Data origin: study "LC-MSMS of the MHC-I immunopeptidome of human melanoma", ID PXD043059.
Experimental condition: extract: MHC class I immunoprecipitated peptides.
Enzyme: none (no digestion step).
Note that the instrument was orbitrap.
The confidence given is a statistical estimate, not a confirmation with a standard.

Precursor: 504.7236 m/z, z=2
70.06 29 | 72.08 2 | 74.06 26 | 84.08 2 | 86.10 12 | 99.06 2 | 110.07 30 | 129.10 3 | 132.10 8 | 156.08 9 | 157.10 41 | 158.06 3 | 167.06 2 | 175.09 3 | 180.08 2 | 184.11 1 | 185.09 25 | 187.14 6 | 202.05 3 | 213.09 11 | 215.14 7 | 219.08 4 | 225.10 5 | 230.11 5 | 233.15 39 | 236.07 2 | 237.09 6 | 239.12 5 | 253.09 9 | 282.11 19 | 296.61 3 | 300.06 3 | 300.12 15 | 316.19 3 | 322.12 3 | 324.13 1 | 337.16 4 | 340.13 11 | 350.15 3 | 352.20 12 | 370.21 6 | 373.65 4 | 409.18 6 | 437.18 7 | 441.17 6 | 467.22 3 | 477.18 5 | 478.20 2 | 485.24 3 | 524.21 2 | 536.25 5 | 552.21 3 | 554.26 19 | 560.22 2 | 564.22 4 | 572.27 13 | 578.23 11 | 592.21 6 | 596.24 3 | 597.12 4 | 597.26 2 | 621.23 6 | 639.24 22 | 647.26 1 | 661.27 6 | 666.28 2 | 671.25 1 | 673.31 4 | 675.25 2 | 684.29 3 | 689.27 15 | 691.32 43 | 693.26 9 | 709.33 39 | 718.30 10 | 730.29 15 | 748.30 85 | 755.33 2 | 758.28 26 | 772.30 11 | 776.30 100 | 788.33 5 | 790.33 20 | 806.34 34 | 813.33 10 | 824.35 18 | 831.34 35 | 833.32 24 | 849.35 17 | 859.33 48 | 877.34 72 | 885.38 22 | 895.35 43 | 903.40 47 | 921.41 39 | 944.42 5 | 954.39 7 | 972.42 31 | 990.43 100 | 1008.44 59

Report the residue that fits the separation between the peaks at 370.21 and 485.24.
A residue mass of 115.03, that of aspartate (D), matches the observed gap of 115.03.

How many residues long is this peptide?
It has 9 residues.

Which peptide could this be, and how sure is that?
SPDHSDHTL [almost certain, 99%]

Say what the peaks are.
70.06: immonium P; 74.06: immonium T; 86.10: immonium L/I; 110.07: immonium H; 132.10: y1; 157.10: a2; 185.09: b2; 213.09: int. PD; 215.14: y2-H2O; 225.10: int. HS; 233.15: y2; 239.12: int. HT; 253.09: int. DH; 282.11: b3-H2O; 300.12: b3; 322.12: int. DHS-H2O; 340.13: int. DHS; 350.15: int. PDH; 352.20: y3-H2O; 370.21: y3; 409.18: a4; 437.18: b4; 441.17: int. SDHT; 467.22: y4-H2O; 477.18: int. HSDH; 485.24: y4; 524.21: b5; 552.21: int. PDHSD; 554.26: y5-H2O; 572.27: y5; 621.23: b6-H2O; 639.24: b6; 689.27: int. PDHSDH; 691.32: y6-H2O; 709.33: y6; 748.30: a7; 758.28: b7-H2O; 776.30: b7; 806.34: y7-H2O; 824.35: y7; 849.35: a8; 859.33: b8-H2O; 877.34: b8; 903.40: y8-H2O; 921.41: y8; 1008.44: p

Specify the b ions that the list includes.
b2, b3, b4, b5, b6, b7 and b8.

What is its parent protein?
Tensin-3 (TNS3, Q68CZ2), residues 379 to 387.